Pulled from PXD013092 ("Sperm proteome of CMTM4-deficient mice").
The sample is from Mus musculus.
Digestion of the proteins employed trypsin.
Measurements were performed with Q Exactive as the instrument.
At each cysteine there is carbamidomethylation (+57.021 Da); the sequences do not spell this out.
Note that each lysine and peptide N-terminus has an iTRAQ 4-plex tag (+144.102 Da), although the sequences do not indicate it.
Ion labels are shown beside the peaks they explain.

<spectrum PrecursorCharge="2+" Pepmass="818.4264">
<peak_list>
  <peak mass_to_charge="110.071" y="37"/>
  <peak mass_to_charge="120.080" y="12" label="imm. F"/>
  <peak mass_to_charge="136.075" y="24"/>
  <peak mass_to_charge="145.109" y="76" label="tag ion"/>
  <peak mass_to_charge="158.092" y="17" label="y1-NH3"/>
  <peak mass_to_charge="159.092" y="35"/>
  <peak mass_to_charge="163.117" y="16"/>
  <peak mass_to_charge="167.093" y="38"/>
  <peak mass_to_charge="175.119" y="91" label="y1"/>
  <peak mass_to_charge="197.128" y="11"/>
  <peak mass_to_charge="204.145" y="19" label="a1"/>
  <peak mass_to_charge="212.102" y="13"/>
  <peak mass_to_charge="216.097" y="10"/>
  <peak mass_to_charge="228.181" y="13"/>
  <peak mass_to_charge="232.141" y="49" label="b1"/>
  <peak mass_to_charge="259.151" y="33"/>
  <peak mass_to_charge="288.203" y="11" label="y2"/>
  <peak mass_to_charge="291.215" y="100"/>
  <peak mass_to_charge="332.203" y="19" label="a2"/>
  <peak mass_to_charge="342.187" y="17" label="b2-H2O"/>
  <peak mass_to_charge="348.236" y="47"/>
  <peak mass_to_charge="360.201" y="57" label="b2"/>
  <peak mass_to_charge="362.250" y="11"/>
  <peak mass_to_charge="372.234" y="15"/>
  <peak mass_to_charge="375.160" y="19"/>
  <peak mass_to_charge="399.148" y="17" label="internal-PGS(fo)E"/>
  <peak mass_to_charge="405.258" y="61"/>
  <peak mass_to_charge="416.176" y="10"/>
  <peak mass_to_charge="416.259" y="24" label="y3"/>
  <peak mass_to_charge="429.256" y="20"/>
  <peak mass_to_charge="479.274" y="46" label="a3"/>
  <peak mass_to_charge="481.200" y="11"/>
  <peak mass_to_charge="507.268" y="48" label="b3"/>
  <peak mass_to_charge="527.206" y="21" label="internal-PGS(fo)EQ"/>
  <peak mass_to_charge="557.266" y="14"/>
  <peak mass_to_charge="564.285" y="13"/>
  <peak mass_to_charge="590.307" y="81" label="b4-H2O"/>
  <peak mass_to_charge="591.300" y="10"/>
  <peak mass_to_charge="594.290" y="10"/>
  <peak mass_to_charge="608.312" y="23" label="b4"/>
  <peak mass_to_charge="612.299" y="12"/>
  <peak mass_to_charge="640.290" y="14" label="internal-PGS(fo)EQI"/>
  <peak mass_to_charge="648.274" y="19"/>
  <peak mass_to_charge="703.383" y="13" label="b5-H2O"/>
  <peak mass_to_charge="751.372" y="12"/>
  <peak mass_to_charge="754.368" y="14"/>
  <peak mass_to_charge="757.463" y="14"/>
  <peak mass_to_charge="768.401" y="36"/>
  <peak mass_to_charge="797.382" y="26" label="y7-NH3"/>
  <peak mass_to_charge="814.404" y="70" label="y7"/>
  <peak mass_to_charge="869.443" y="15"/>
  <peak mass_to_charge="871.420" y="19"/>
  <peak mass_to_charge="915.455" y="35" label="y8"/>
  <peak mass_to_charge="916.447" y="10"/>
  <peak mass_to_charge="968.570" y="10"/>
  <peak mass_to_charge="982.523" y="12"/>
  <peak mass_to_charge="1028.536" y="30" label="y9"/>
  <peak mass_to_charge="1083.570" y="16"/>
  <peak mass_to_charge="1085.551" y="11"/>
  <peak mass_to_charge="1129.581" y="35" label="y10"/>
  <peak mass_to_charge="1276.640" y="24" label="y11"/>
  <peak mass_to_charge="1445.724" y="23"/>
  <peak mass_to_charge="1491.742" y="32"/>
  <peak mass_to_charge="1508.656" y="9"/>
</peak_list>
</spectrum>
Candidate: SQFTITPGS(fo)EQIR, probability 85%
PTMs: formylation on S9 | Monoisotopic mass: 1634.8386 Da | Precursor error: -0.2 ppm | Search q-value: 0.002 | From protein: Aconitate hydratase, mitochondrial (Aco2, Q99KI0) | Stretches of unproven order: P7-E10